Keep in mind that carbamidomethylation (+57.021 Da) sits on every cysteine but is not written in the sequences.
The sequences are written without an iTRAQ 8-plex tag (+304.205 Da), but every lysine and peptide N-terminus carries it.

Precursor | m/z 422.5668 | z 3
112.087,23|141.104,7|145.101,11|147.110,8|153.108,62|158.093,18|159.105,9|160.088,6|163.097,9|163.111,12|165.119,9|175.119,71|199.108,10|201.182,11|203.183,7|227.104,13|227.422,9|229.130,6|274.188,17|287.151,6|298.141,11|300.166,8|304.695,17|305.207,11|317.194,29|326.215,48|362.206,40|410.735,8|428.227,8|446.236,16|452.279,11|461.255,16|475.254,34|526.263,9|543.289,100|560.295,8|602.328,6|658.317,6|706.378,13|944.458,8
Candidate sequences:
- FRDPEAAR, high
Modifications: only the fixed ones; Intensity explained: 62%; Cleavages seen: 6 of 7; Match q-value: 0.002; Organism: Capra hircus; Measured neutral mass: 1264.679 Da; Termini: one end was not made by the enzyme; Residues whose order the peaks leave open: none
Peak assignments: [(112.087, "imm. R-NH3"), (158.093, "y1-NH3"), (175.119, "y1"), (199.108, "internal PE-CO"), (227.104, "internal PE"), (229.130, "y2-NH3"), (298.141, "internal PEA"), (300.166, "y3-NH3"), (304.695, "b2++"), (317.194, "y3"), (362.206, "b3++"), (410.735, "b4++"), (428.227, "y4-H2O"), (446.236, "y4"), (452.279, "b1"), (475.254, "b5++"), (526.263, "y5-NH3"), (543.289, "y5"), (658.317, "y6"), (706.378, "b3-NH3")]

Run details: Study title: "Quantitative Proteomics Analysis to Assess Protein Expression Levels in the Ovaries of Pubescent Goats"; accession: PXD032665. The specimen is from Capra hircus. The sample: strain: Anhui white goat; material: ovary; itraq mix: prepubertal and pubertal ovaries. The protease here was trypsin. What were the spectra measured on? Q Exactive HF.